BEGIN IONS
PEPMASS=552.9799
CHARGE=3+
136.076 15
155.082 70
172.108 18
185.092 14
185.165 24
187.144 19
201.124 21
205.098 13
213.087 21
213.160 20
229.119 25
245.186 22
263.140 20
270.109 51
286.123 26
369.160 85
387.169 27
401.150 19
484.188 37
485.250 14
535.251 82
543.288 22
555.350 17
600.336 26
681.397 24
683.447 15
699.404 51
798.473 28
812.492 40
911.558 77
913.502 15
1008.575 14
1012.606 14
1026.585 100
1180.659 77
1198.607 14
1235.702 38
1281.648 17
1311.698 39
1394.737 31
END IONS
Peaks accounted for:
* 245.186 = y_2 +IL
* 229.119 = b_2 +ID
* 600.336 = b_5 +DKK
* 699.404 = b_6 +V
* 812.492 = b_7 +L
* 911.558 = b_8 +V
* 1026.585 = b_9 +D
* 1180.659 = b_11 +PG
* 1311.698 = b_12 +M
* 681.397 = b_6-H2O
* 1008.575 = b_9-H2O
* 1394.737 = b_13-H2O
* 201.124 = a_2
* 155.082 = internal PG
* 185.092 = internal DP-CO
* 185.165 = internal VL-CO
* 213.087 = internal DP
* 213.160 = internal VL
* 270.109 = internal DPG
* 286.123 = internal PGM
* 387.169 = internal PGMT
* 401.150 = internal DPGM
Best hit: IDDKKVLVDPGMTIL - high
Formula: C74H129N17O23S | Precursor error: +0.6 ppm | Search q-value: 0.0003 | Source protein: NADH-ubiquinone oxidoreductase 75 kDa subunit, mitochondrial (nuo-5, Q9N4Y8) | Protein positions: 36-50 | Organism: Caenorhabditis elegans

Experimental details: Organism: Caenorhabditis elegans. Sample details: strain: syp-4::ha(ie29); gfp::cosa-1(meIs8); genotype: HA-tagged SYP-4, GFP-tagged COSA-1; material: meiotic nuclei from germline; time: young adult (48 hours after L1); medium: peptone-enriched nematode growth medium with E. coli OP50; treatment: bait: anti-HA antibody (SYP-4::HA); extract: anti-HA immunoprecipitation, in-gel digestion. The sample was digested using chymotrypsin.